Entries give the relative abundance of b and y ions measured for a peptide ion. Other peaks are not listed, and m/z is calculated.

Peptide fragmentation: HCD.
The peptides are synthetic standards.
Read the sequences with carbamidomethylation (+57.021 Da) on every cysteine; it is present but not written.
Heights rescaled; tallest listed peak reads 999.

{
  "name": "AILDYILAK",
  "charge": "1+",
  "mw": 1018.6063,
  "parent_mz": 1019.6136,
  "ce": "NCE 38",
  "peakList": [[147.11,230,"y1"],[185.13,999,"b2"],[218.15,360,"y2"],[298.21,360,"b3"],[331.23,360,"y3"],[413.24,939,"b4"],[444.32,150,"y4"],[576.30,480,"b5"],[607.38,70,"y5"],[689.39,70,"b6"],[722.41,20,"y6"]]
}

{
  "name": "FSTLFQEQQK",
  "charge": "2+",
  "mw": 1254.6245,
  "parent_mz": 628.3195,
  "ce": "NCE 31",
  "peakList": [[147.11,70,"y1"],[235.11,150,"b2"],[275.17,80,"y2"],[336.16,90,"b3"],[403.23,120,"y3"],[404.20,70,"y6++"],[449.24,50,"b4"],[460.75,30,"y7++"],[532.27,240,"y4"],[596.31,30,"b5"],[660.33,330,"y5"],[807.40,999,"y6"],[920.48,340,"y7"],[1021.53,290,"y8"],[1108.56,180,"y9"]]
}

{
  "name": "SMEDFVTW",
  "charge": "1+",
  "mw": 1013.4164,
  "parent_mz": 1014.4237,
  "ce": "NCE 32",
  "peakList": [[205.10,190,"y1"],[219.08,579,"b2"],[306.14,380,"y2"],[348.12,300,"b3"],[463.15,999,"b4"],[610.22,529,"b5"],[709.29,110,"b6"]]
}

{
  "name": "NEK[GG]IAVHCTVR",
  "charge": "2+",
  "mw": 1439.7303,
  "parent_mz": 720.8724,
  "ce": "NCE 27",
  "peakList": [[175.12,150,"y1"],[244.09,40,"b2"],[375.24,50,"y3"],[486.23,350,"b3"],[535.27,220,"y4"],[599.31,669,"b4"],[663.85,400,"y10++"],[670.35,100,"b5"],[672.32,599,"y5"],[769.42,140,"b6"],[771.39,320,"y6"],[842.43,999,"y7"],[906.48,140,"b7"],[955.51,659,"y8"],[1066.51,60,"b8"],[1197.65,140,"y9"],[1266.63,80,"b10"]]
}

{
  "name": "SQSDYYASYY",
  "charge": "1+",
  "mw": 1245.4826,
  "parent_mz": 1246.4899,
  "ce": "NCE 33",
  "peakList": [[182.08,90,"y1"],[216.10,999,"b2"],[303.13,270,"b3"],[345.14,250,"y2"],[418.16,779,"b4"],[581.22,420,"b5"],[744.28,150,"b6"]]
}

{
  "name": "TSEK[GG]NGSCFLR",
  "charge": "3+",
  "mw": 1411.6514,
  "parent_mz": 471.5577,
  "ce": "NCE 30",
  "peakList": [[175.12,340,"y1"],[189.09,410,"b2"],[288.20,280,"y2"],[298.15,120,"y4++"],[337.66,40,"b5++"],[341.67,40,"y5++"],[435.27,769,"y3"],[548.27,210,"y8++"],[560.27,80,"b4"],[595.30,999,"y4"],[612.79,40,"y9++"],[656.31,80,"y10++"],[682.33,300,"y5"],[731.33,30,"b6"],[739.36,539,"y6"],[818.36,60,"b7"],[853.40,480,"y7"]]
}

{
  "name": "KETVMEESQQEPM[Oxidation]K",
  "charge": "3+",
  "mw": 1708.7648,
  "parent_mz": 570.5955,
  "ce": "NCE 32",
  "peakList": [[147.11,140,"y1"],[258.14,140,"b2"],[294.15,110,"y2"],[295.15,20,"b5++"],[324.65,20,"y5++"],[359.19,60,"b3"],[359.68,30,"b6++"],[388.68,10,"y6++"],[391.20,999,"y3"],[424.20,40,"b7++"],[432.20,40,"y7++"],[458.26,350,"b4"],[467.71,50,"b8++"],[520.24,210,"y4"],[589.30,380,"b5"],[595.77,20,"b10++"],[648.30,330,"y5"],[718.34,400,"b6"],[776.36,120,"y6"],[847.39,290,"b7"],[863.39,190,"y7"],[934.42,90,"b8"],[992.44,60,"y8"],[1062.48,50,"b9"],[1121.48,20,"y9"],[1190.54,20,"b10"]]
}

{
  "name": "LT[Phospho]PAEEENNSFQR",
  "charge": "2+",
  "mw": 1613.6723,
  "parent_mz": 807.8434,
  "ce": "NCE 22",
  "peakList": [[175.12,30,"y1"],[295.11,70,"b2"],[303.18,20,"y2"],[450.25,10,"y3"],[463.20,30,"b4"],[537.28,20,"y4"],[592.24,40,"b5"],[651.32,20,"y5"],[660.79,999,"y11++"],[751.30,30,"y12++"],[765.36,30,"y6"],[894.41,50,"y7"],[1023.45,100,"y8"],[1152.49,80,"y9"],[1320.58,80,"y11"]]
}

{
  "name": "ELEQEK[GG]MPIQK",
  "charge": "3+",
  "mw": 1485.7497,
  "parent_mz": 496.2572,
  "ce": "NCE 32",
  "peakList": [[147.11,130,"y1"],[243.13,80,"b2"],[243.16,150,"y4++"],[275.17,250,"y2"],[388.26,100,"y3"],[429.75,50,"y6++"],[485.31,999,"y4"],[494.27,20,"y7++"],[500.24,70,"b4"],[616.35,250,"y5"],[629.28,50,"b5"],[858.49,30,"y6"],[987.53,30,"y7"]]
}

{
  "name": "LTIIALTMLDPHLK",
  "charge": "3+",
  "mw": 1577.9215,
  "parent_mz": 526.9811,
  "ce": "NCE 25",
  "peakList": [[147.11,120,"y1"],[215.14,699,"b2"],[247.66,110,"y4++"],[260.20,30,"y2"],[305.17,20,"y5++"],[328.22,100,"b3"],[361.71,80,"y6++"],[397.26,30,"y3"],[427.23,140,"y7++"],[441.31,30,"b4"],[477.76,200,"y8++"],[494.31,799,"y4"],[512.34,160,"b5"],[534.30,170,"y9++"],[569.82,430,"y10++"],[609.34,410,"y5"],[626.36,549,"y11++"],[682.90,999,"y12++"],[722.42,559,"y6"],[733.43,450,"y13++"],[853.46,420,"y7"],[954.51,559,"y8"],[1067.59,170,"y9"],[1138.63,320,"y10"],[1251.71,30,"y11"]]
}

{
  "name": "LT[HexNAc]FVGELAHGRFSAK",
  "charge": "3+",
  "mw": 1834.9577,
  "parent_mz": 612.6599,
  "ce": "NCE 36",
  "peakList": [[147.11,80,"y1"],[218.15,30,"y2"],[305.18,20,"y3"],[401.72,40,"y7++"],[452.25,90,"y4"],[493.78,90,"y9++"],[558.30,30,"y10++"],[586.81,400,"y11++"],[608.35,40,"y5"],[636.35,340,"y12++"],[665.37,460,"y6"],[709.88,509,"y13++"],[802.43,639,"y7"],[873.47,609,"y8"],[986.55,370,"y9"],[1115.60,170,"y10"],[1172.62,999,"y11"],[1271.69,200,"y12"],[1418.75,100,"y13"]]
}